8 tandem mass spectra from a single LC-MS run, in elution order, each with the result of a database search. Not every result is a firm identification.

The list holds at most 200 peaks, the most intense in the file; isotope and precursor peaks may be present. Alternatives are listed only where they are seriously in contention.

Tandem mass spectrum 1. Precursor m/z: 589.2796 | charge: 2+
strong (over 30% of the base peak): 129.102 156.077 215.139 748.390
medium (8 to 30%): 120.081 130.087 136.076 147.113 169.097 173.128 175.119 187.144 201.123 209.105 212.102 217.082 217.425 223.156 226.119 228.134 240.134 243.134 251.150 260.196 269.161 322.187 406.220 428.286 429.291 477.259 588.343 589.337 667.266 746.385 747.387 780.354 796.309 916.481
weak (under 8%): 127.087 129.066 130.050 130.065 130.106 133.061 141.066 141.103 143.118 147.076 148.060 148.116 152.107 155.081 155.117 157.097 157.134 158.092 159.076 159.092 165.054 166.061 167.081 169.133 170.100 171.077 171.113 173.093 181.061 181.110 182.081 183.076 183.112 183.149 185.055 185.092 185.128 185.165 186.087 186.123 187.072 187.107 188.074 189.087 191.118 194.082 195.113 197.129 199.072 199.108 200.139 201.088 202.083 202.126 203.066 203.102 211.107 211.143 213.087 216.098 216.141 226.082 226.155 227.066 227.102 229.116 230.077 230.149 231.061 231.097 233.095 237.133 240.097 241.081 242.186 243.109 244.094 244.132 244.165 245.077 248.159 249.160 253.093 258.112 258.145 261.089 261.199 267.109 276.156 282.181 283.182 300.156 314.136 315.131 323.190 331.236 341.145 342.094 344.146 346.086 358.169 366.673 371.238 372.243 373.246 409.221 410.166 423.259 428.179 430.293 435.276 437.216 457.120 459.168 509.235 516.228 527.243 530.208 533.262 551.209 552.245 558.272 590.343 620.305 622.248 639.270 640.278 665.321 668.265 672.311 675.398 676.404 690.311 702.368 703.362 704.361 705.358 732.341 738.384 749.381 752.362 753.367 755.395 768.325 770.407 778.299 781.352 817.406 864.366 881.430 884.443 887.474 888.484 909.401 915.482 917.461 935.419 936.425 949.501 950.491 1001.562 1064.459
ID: unassigned

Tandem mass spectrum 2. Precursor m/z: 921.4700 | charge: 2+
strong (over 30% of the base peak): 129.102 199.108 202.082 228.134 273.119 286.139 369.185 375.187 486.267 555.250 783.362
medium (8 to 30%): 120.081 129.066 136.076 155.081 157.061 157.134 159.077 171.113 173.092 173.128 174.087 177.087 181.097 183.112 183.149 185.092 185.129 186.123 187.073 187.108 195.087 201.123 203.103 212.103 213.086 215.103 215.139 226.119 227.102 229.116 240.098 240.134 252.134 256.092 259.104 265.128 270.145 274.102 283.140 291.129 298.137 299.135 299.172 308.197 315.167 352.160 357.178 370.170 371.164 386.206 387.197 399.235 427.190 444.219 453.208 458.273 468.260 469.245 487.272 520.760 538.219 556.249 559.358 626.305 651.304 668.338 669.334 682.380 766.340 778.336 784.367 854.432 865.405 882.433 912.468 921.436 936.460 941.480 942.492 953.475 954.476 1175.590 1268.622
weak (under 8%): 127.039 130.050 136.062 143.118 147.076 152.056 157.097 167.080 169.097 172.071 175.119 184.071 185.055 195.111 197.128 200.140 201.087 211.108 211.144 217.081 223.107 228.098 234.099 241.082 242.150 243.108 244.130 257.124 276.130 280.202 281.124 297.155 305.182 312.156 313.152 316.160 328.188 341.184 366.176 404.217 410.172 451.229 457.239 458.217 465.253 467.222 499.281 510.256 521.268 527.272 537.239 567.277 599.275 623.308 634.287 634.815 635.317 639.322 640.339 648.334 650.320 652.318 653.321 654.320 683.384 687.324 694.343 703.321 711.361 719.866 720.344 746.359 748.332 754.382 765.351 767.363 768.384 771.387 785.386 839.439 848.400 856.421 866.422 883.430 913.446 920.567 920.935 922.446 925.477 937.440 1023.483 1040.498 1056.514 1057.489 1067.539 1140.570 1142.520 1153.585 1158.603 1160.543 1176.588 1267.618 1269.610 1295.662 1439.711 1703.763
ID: unassigned

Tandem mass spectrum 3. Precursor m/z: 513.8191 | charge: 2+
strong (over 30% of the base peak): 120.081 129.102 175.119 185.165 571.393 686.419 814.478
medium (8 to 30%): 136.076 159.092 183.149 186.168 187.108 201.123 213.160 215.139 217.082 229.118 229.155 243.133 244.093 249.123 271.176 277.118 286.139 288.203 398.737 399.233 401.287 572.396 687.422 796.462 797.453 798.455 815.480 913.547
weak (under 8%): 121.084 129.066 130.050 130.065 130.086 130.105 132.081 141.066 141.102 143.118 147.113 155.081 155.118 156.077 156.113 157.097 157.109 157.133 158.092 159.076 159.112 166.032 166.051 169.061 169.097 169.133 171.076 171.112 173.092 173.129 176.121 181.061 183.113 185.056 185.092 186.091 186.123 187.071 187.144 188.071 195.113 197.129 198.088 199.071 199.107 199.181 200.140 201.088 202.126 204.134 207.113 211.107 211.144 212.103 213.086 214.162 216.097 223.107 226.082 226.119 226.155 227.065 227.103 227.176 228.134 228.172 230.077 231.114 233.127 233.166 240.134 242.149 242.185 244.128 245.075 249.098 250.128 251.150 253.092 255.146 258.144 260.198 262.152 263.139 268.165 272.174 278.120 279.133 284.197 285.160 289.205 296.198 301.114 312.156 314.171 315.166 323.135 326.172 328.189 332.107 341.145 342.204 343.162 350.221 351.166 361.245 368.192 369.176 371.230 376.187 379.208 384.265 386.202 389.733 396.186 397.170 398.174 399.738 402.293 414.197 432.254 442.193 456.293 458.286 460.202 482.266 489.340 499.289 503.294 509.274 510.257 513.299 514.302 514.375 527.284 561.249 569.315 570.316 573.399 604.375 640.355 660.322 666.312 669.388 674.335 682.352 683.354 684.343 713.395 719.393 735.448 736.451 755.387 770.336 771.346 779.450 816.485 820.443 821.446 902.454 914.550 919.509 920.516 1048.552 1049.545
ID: LVQDGLIIR
Probability: 0.98
Also possible: none in contention
Theoretical neutral mass: 1025.6233 Da | Backbone bonds with an ion: 7 of 8
Assignments:
internal GL-28 143.118
y1-18 157.109
y1-17 158.092
internal GL 171.112
y1 175.119
y1+i 176.121
a2 185.165
a2+i 186.168
internal LI-28 199.181
internal VQ-28 200.140
b2 213.160
b2+i 214.162
internal QD-28 216.097
internal LI 227.176
internal VQ 228.134
internal QD 244.093
y2-17 271.176
internal GLI 284.197
internal DGL 286.139
y2 288.203
y2+i 289.205
internal QDG 301.114
internal VQD 343.162
y3-17 384.265
y7-18^2 398.737
y7-17^2 399.233
y7-17^2+i 399.738
y3 401.287
y3+i 402.293
internal QDGL 414.197
y5 571.393
y5+i 572.396
y5+2i 573.399
y6-17 669.388
y6 686.419
y6+i 687.422
y7-18 796.462
y7-17 797.453
y7-17+i 798.455
y7 814.478
y7+i 815.480
y7+2i 816.485
y8 913.547
y8+i 914.550

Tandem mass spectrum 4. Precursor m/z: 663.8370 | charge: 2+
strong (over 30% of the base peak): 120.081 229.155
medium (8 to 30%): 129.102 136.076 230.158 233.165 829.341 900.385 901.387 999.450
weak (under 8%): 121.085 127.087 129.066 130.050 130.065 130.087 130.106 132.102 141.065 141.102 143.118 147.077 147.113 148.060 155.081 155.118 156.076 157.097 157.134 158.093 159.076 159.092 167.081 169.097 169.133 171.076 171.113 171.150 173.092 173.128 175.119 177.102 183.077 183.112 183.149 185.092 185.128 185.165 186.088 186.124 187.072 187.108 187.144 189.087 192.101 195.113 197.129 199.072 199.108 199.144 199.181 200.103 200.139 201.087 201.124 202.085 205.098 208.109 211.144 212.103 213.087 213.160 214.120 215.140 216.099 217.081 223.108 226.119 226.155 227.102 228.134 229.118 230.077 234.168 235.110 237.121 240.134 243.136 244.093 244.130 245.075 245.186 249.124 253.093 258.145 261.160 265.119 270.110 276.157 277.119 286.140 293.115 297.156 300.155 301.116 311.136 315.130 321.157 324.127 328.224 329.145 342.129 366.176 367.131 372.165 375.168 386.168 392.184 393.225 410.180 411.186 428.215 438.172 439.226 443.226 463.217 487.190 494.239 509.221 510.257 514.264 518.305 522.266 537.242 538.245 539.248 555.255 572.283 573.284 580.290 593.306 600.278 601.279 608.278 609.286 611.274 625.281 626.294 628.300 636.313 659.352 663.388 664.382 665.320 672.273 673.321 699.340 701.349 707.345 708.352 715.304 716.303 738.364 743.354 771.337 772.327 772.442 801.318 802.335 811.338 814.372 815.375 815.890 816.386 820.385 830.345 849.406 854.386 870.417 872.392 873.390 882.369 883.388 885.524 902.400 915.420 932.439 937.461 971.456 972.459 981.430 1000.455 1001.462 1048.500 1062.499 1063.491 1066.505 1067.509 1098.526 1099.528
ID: FIEAQLDAYEK
Probability: 0.75
Also possible: none in contention
Assignments:
imm. F 120.081
imm. F+i 121.085
y1-18 129.102
y1-17 130.087
imm. Y 136.076
y1 147.113
a2 233.165
a2+i 234.168
y2-18 258.145
b2 261.160
y2 276.157
y3 439.226
b4-18 443.226
y4 510.257
y5 625.281
y6 738.364
y7-17 849.406
y8 937.461
y9-18 1048.500
y9 1066.505
y9+i 1067.509

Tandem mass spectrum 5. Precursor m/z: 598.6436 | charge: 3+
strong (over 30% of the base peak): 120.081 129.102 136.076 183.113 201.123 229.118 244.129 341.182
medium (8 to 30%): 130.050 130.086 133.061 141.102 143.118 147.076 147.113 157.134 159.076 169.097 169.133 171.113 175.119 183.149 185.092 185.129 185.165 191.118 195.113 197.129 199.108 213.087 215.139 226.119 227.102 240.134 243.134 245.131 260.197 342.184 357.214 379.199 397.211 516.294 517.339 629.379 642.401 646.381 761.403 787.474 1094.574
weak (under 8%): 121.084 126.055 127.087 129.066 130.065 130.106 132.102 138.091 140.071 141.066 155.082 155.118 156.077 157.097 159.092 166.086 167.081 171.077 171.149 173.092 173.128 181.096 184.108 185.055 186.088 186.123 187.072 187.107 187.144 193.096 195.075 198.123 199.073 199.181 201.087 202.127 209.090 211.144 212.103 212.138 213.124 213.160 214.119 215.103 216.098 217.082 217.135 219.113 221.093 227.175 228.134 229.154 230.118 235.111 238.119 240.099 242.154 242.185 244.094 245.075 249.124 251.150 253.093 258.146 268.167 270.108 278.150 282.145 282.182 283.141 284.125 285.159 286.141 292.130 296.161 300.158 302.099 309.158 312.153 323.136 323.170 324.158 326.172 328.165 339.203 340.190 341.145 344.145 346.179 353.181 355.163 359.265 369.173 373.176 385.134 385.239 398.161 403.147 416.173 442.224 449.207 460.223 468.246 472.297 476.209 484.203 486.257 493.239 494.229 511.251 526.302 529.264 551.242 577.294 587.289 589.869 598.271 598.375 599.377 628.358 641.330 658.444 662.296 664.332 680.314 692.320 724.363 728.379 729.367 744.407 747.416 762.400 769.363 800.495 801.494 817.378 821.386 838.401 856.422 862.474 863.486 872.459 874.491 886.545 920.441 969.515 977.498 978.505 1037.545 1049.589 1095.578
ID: LDIDDKGYLDEGTVIK
Probability: 0.98
Also possible: none in contention
Theoretical neutral mass: 1792.9095 Da | Backbone bonds with an ion: 10 of 15
Assignments:
y1-18 129.102
y1-17 130.086
imm. Y 136.076
y1 147.113
a2 201.123
a2+i 202.127
b2 229.118
y2-18 242.185
y2 260.197
y3 359.265
y5 517.339
y6 646.381
y7 761.403
y7+i 762.400
y8 874.491
b8 920.441
y9 1037.545
y10 1094.574
y10+i 1095.578

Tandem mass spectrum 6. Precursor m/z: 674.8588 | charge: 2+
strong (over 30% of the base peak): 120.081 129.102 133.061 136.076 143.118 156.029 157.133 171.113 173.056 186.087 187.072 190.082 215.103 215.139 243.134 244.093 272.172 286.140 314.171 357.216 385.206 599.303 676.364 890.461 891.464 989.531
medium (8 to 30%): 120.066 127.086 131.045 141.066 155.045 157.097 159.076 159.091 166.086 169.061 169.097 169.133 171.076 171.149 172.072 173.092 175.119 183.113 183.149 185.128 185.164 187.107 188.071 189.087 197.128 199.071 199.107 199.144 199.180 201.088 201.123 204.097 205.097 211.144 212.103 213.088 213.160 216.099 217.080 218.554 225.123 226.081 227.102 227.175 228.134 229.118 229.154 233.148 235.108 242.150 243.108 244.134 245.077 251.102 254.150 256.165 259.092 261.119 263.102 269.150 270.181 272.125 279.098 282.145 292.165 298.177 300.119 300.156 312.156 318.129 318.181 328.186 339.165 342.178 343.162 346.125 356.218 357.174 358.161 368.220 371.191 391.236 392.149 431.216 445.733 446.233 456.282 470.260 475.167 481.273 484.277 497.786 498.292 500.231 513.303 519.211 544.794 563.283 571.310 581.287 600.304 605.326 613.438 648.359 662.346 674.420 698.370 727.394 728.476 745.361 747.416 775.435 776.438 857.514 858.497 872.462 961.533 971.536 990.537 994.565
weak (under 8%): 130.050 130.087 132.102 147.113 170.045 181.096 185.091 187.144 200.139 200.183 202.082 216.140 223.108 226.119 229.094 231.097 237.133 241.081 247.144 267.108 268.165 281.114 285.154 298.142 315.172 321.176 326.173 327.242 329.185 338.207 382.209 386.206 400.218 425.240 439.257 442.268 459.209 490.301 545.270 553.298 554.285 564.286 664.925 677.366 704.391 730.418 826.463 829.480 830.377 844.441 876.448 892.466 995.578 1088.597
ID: not identified

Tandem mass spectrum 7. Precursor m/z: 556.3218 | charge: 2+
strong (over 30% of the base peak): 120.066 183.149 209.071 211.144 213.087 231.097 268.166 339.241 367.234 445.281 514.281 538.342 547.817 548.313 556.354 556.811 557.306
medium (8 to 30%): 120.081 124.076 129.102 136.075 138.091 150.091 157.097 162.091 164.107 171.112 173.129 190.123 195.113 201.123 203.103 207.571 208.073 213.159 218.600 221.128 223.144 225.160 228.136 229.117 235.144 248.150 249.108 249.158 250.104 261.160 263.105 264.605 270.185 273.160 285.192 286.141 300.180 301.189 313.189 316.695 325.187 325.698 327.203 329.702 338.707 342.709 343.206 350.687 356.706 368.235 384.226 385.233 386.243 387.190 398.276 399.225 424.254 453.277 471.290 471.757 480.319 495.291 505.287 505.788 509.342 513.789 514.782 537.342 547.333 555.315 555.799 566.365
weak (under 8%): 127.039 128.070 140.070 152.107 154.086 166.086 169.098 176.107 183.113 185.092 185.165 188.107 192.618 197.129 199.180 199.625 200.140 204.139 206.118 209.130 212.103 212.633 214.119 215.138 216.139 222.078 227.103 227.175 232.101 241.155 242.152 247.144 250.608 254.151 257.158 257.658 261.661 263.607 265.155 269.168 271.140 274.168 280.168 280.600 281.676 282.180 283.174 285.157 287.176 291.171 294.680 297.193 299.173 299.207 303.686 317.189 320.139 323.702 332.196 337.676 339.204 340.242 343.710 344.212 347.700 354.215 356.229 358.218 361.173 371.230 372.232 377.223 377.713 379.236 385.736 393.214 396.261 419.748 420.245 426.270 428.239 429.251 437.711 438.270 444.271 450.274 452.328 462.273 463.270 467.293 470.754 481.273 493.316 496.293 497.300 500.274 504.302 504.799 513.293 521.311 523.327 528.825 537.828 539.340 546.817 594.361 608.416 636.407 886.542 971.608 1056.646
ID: no confident match

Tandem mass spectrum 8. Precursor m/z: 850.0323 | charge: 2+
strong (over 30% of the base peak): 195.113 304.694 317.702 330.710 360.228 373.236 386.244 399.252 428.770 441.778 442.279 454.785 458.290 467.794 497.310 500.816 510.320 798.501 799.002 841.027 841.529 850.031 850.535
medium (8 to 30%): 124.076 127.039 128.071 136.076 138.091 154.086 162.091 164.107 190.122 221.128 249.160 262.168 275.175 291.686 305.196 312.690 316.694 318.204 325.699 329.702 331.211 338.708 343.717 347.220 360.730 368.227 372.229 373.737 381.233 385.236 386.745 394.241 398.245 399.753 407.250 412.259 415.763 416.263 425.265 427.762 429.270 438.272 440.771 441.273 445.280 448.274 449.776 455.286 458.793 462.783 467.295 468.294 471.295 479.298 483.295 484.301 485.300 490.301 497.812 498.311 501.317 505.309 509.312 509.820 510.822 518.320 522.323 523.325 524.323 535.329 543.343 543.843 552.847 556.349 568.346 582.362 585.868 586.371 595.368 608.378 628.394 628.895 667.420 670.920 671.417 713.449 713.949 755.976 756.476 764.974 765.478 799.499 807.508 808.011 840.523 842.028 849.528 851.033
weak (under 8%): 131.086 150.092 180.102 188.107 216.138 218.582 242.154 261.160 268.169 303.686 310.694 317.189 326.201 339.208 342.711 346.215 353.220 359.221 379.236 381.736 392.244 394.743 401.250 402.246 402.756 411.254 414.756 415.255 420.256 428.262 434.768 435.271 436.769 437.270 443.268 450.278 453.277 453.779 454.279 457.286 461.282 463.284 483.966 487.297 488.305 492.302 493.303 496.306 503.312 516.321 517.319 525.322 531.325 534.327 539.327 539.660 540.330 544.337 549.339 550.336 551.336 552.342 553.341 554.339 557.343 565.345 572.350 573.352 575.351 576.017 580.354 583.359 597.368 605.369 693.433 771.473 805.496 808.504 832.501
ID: none found

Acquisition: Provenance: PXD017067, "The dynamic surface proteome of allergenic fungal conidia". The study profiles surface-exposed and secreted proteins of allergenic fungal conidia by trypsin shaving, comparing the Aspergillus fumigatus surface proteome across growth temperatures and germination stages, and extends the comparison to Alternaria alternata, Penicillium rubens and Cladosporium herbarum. Conditions of this sample: organism: Alternaria alternata; material: resting conidia. Cleaved with trypsin. MS used: Q Exactive.